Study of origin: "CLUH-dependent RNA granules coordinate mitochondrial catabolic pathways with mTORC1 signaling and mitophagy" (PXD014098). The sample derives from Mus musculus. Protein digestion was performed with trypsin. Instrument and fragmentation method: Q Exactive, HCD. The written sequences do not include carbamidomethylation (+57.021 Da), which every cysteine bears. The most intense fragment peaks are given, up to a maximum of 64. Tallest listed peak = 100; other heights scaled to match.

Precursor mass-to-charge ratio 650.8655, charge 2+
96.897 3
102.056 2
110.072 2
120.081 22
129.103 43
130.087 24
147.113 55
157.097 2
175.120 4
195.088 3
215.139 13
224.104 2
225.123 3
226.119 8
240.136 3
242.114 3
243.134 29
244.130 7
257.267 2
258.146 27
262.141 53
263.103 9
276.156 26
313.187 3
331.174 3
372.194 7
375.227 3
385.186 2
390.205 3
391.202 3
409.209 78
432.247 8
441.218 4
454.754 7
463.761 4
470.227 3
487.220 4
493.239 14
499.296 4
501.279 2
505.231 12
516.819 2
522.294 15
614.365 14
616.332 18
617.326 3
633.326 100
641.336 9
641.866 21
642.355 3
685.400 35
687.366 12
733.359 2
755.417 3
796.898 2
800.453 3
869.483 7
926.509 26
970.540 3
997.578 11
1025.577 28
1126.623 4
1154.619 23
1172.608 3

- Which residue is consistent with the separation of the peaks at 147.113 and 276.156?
  A residue mass of 129.043, that of glutamate (E), matches the observed gap of 129.043.

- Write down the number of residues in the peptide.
  13 residues.

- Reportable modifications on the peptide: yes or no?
  No, none to report.

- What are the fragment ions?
  102.056 -> imm E | 129.103 -> y1-H2O | 130.087 -> y1-NH3 | 147.113 -> y1 | 157.097 -> internal GV | 224.104 -> internal PSG-H2O | 226.119 -> internal SGV-H2O | 242.114 -> internal PSG | 244.130 -> internal SGV | 258.146 -> y2-H2O | 276.156 -> y2 | 331.174 -> b3 | 375.227 -> y3 | 385.186 -> b4-NH3 | 432.247 -> y4 | 454.754 -> b10-H2O(2+) | 463.761 -> b10(2+) | 470.227 -> internal PSGVE | 501.279 -> b5 | 614.365 -> b6 | 616.332 -> y6 | 641.866 -> parent-H2O(2+) | 642.355 -> parent-NH3(2+) | 685.400 -> b7 | 687.366 -> y7 | 800.453 -> y8 | 869.483 -> b9 | 926.509 -> b10 | 997.578 -> a11 | 1025.577 -> b11 | 1126.623 -> a12 | 1154.619 -> b12

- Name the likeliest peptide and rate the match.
  SSRAVIAPSGVEK (confidence 0.99)

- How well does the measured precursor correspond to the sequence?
  Using the theoretical m/z of 650.8646, one obtains an error of +1.4 ppm.